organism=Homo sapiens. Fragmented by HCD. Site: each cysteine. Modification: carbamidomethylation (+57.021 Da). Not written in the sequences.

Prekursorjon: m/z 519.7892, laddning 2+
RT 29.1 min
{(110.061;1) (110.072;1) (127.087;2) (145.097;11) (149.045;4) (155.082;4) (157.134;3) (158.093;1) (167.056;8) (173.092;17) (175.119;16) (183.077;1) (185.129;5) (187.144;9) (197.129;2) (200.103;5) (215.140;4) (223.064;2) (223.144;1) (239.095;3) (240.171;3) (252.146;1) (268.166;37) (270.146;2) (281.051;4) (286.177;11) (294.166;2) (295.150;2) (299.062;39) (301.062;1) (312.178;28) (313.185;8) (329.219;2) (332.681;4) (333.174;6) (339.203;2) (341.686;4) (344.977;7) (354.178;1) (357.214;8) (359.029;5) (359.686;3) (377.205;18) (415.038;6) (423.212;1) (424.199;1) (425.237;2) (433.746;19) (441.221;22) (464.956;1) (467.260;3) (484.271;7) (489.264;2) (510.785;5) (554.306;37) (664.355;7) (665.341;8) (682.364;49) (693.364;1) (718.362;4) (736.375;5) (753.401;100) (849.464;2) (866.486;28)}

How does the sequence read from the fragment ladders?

At charge 2+, a precursor m/z of 519.7892 gives a neutral mass of 1037.564 Da.

The y series is read from the C-terminus and starts from water plus a proton (19.018):
y1 175.119: +156.101 = R
y2 312.178: +137.059 = H
y3 441.221: +129.043 = E
y4 554.306: +113.085 = L/I
y5 682.364: +128.058 = Q
y6 753.401: +71.037 = A
y7 866.486: +113.085 = L/I
Step from the final y ion to the whole peptide (MH+): 172.09 = maybe A + T; order not shown

b ladder, starting at 1.007 for a proton, read from the N-terminus:
b2 173.092: +172.085 = maybe A + T; order not shown
b3 286.177: +113.085 = L/I
b4 357.214: +71.037 = A

What the steps support is [172.085]LAQLEHR; they leave the rest open. Leu and Ile weigh the same, so both are written L.

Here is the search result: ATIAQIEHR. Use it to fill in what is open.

172.085 Da is AT, whose residues add up to 172.085.
Peptide mass: 1037.562 Da (calculated).

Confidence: almost certain, 99%
Matched peaks: y1 at 175.119 | y2 at 312.178 | y3 at 441.221 | y4 at 554.306 | y5 at 682.364 | y5^2+ at 341.686 | y6 at 753.401 | y6^2+ at 377.205 | y7 at 866.486 | y7^2+ at 433.746 | y8^2+ at 484.271 | b2 at 173.092 | b3 at 286.177 | b4 at 357.214 | y1-NH3 at 158.093 | y2-H2O at 294.166 | y2-NH3 at 295.150 | y3-H2O at 423.212 | y3-NH3 at 424.199 | y5-H2O at 664.355 | y5-NH3 at 665.341 | y5-H2O^2+ at 332.681 | y5-NH3^2+ at 333.174 | y6-NH3 at 736.375 | y7-NH3 at 849.464 | y7-NH3^2+ at 425.237 | b2-H2O at 155.082 | b3-H2O at 268.166 | b4-H2O at 339.203 | b5-H2O at 467.260 | a2 at 145.097 | a4 at 329.219 | parent-H2O^2+ at 510.785 | int. IA-CO at 157.134 | int. IA at 185.129 | int. TI-CO at 187.144 | int. TI-H2O at 197.129 | int. AQ at 200.103 | int. TI at 215.140 | int. IAQ at 313.185 | H immonium at 110.072